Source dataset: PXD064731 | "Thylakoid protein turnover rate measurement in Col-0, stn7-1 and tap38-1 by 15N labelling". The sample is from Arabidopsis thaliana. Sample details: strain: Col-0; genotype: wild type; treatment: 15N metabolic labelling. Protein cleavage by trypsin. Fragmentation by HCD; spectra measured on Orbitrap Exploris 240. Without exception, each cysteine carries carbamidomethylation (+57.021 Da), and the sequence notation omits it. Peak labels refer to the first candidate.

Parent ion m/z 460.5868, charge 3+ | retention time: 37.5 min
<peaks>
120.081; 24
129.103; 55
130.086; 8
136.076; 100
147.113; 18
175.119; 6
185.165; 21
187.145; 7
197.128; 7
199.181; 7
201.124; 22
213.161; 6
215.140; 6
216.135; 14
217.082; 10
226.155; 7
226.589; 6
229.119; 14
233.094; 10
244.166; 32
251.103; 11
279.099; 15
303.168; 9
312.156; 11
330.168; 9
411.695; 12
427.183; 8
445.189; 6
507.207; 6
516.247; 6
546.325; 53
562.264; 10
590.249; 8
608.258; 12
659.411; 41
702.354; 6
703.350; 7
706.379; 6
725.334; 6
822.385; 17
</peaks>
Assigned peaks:
* 147.113 = y1+ +K
* 244.166 = y2+ +P
* 546.325 = y5+ +SSK
* 659.411 = y6+ +I
* 279.099 = b2+ +YD
* 507.207 = b4+ +LN(deam)
* 608.258 = b5+ +T
* 129.103 = y1-H2O+
* 130.086 = y1-NH3+
* 226.155 = y2-H2O+
* 590.249 = b5-H2O+
* 251.103 = a2+
* 187.145 = int TI-CO
* 197.128 = int TI-H2O
* 201.124 = int IS
* 215.140 = int TI
* 216.135 = int SK
* 217.082 = int N(deam)T
* 229.119 = int DL
* 303.168 = int SSK
* 312.156 = int LN(deam)T-H2O
* 330.168 = int LN(deam)T
* 136.076 = imm Y
Candidate peptides: {"YDLN(deam)TIISSKPK": 0.95}
Mods: deamidation on N4
Molecular formula: C62H102N14O21
Calculated mass: 1378.7344 Da
Share of listed intensity explained: 75%
Backbone bonds with an ion: 7 of 11
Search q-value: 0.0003
Order not shown by the fragments: Y1-D2, L3-N4, S8-K10